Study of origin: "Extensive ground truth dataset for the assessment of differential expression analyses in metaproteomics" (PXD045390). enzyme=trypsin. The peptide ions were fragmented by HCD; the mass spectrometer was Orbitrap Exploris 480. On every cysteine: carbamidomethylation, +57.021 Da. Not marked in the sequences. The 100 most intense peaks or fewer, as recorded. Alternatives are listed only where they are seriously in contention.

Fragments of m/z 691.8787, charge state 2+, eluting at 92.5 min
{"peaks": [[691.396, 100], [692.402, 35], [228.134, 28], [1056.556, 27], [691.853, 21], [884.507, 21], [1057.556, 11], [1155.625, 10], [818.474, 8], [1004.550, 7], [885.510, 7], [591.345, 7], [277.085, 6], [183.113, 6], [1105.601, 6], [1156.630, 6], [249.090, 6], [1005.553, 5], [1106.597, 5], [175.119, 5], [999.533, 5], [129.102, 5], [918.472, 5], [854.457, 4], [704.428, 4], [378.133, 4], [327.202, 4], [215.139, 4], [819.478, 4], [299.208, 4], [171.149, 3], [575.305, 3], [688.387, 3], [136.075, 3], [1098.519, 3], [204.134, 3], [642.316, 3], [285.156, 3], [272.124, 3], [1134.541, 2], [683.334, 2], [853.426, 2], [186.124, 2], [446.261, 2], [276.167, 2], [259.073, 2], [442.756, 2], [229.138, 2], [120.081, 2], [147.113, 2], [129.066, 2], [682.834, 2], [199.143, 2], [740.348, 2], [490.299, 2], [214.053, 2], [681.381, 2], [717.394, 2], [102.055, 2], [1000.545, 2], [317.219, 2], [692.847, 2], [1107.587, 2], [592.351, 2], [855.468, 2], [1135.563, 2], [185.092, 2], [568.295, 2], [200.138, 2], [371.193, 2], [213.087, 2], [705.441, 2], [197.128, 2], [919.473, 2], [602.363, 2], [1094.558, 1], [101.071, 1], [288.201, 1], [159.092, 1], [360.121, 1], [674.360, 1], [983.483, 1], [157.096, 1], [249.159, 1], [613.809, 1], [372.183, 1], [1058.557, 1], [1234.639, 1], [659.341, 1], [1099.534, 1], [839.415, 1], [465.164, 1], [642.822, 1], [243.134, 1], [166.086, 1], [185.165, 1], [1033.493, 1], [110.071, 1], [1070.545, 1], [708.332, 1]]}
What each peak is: y1 (147.11); y2 (204.13); y3 (317.22); y4 (446.26); y5 (575.31); y6 (688.39); y8 (884.51); y8++ (442.76); y9 (999.53); y10 (1056.56); y11 (1155.63); b2 (129.07); b3 (228.13); b4 (327.20); y1-H2O (129.10); y2-H2O (186.12); y3-H2O (299.21); a2 (101.07); a3 (200.14); VGD internal (272.12); VVGD internal (371.19); PVLEE internal (568.30); PVLEEI internal (681.38); imm(E) (102.06); b3 iso1 (229.14); y8 iso1 (885.51); y9 iso1 (1000.55); y10 iso1 (1057.56); y10 iso2 (1058.56); y11 iso1 (1156.63)
Proposed peptides:
  GAVVGDPVLEEIGK (prob. 0.99)
Modified residues: none
Explained intensity: 34%
Backbone bonds with an ion: 11 of 13
Precursor neutral mass: 1381.743 Da
Residues whose order the peaks leave open: G1-A2, P7-V8
Another precursor seems to contribute: M(+15.99)ETWNLTTLTR (2+, m/z 691.34): y1 (175.12); y2 (276.17); b2 (277.09); b3 (378.13); y4 (490.30); y5 (591.35); y6 (704.43); y7 (818.47); y8 (1004.55); y9 (1105.60); y10 (1234.64)